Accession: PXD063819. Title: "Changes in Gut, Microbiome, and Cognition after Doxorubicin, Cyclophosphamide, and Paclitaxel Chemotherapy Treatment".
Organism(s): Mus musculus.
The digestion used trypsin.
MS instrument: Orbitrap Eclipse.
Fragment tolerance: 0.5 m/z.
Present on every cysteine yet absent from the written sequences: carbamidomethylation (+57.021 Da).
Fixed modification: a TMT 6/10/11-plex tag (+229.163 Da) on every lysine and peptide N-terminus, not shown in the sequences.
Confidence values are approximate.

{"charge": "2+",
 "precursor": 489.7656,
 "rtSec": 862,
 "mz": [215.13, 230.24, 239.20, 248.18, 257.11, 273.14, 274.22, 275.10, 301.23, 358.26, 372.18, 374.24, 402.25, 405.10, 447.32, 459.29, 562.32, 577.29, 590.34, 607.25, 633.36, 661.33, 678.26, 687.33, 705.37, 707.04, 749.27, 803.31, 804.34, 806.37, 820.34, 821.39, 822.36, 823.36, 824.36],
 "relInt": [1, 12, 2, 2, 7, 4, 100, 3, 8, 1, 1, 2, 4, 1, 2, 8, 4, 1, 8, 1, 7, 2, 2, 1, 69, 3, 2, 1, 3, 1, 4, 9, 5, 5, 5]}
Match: ATGMDVR
How sure: 0.99
Precursor mass error: -0.1 ppm | Share of listed intensity explained: 76% | Order taken from the database: none
Peak labels:
* 257.11 = y2-NH3+
* 273.14 = a1+
* 274.22 = y2+
* 301.23 = b1+
* 402.25 = b2+
* 459.29 = b3+
* 562.32 = a4+
* 590.34 = b4+
* 661.33 = y6-NH3+
* 678.26 = y6+
* 687.33 = b5-H2O+
* 705.37 = b5+
* 804.34 = b6+